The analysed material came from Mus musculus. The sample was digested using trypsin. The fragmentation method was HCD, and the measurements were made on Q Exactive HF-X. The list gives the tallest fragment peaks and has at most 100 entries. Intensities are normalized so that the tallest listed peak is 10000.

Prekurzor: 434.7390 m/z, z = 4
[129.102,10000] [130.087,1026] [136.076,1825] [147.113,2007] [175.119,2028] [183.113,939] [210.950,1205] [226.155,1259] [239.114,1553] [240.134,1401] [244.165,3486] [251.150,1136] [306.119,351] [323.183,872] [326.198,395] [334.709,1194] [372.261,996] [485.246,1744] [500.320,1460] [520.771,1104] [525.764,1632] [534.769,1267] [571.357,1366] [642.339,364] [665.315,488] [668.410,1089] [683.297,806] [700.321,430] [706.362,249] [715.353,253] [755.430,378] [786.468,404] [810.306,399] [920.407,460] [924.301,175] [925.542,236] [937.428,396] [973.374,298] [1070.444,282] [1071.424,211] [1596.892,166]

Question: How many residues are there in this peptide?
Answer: Its length is 16 residues.

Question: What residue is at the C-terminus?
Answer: Lysine, K.

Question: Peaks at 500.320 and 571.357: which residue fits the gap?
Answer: The difference is 71.037, which corresponds to alanine (A), residue mass 71.037.

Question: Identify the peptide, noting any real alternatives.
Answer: HTETVDKGLSPAQKPK [confident, 99%]

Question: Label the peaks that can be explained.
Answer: 129.102 = y1-18 | 130.087 = y1-17 | 147.113 = y1 | 226.155 = y2-18 | 239.114 = b2 | 244.165 = y2 | 326.198 = y6-17(2+) | 334.709 = y6(2+) | 372.261 = y3 | 500.320 = y4 | 525.764 = b10-18(2+) | 534.769 = b10(2+) | 571.357 = y5 | 668.410 = y6 | 683.297 = b6 | 925.542 = y9

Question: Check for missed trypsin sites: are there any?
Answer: Yes; the enzyme missed 1, after K7.